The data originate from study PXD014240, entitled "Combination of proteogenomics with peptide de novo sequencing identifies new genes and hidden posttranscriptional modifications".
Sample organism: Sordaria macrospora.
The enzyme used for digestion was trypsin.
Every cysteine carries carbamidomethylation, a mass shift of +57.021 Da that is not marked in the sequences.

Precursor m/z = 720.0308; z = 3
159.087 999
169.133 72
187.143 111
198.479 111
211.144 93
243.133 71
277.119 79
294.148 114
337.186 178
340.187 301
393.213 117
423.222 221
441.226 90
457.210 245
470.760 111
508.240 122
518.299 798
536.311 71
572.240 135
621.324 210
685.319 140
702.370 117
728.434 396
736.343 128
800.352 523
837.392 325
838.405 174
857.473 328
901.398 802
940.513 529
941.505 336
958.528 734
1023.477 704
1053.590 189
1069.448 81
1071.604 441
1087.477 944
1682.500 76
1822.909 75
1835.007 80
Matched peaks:
294.15	y2
457.21	y3
572.24	y4
685.32	y5
800.35	y6
901.40	y7
1087.48	y8
518.30	b4
728.43	b6
857.47	b7
958.53	b8
1071.60	b9
536.31	b9²⁺
277.12	y2-NH3
393.21	y3-CH4SO
508.24	y4-CH4SO
621.32	y5-CH4SO
1023.48	y8-CH4SO
940.51	b8-H2O
941.51	b8-NH3
470.76	b8-H2O²⁺
1053.59	b9-H2O
211.14	internal IP
243.13	internal EI
340.19	internal EIP
Interpretation: KFEIPLETIWTDIDYM[Oxidation]K (confident)
Molecular formula: C101H152N20O30S; Calculated mass: 2157.0704 Da; Matched intensity: 75%; Backbone bonds with an ion: 11 of 16; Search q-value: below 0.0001; Source protein: alpha-glucosidase (SMACR_05780, A0A8S8ZEP9); Protein positions: 561-577; Protein's organism: Sordaria macrospora; Observed mass: 2157.071 Da